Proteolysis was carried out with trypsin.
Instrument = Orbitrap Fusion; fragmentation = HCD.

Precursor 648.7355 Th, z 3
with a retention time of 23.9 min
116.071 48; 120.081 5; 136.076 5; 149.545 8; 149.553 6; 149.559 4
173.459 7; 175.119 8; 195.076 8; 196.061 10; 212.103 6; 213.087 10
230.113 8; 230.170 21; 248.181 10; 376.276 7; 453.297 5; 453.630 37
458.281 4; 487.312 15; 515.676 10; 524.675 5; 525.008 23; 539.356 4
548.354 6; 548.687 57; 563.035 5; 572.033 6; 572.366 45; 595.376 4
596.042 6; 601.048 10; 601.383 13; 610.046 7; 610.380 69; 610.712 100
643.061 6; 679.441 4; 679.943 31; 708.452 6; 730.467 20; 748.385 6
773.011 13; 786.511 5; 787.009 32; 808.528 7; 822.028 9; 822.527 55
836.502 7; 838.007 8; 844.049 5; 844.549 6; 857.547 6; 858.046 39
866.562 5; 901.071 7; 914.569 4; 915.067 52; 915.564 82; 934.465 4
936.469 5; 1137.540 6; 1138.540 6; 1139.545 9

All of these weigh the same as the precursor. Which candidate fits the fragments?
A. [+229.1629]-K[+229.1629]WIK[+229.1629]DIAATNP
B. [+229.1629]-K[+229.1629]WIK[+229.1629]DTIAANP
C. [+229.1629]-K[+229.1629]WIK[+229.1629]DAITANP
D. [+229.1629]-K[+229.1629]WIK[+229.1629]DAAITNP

Which one? B, [+229.1629]-K[+229.1629]WIK[+229.1629]DTIAANP.

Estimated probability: 99%
Ion assignments: 915.564 -> b(10)++ isotope, 822.527 -> b(8)++, 915.067 -> b(10)++, 116.071 -> y(1), 858.046 -> b(9)++, 787.009 -> b(7)++, 679.943 -> b(5)++, 230.170 -> cleaved tag, 730.467 -> b(6)++, 213.087 -> y(2)-NH3, 230.113 -> y(2), 643.061 -> prec-NH3+++, 212.103 -> y(2)-H2O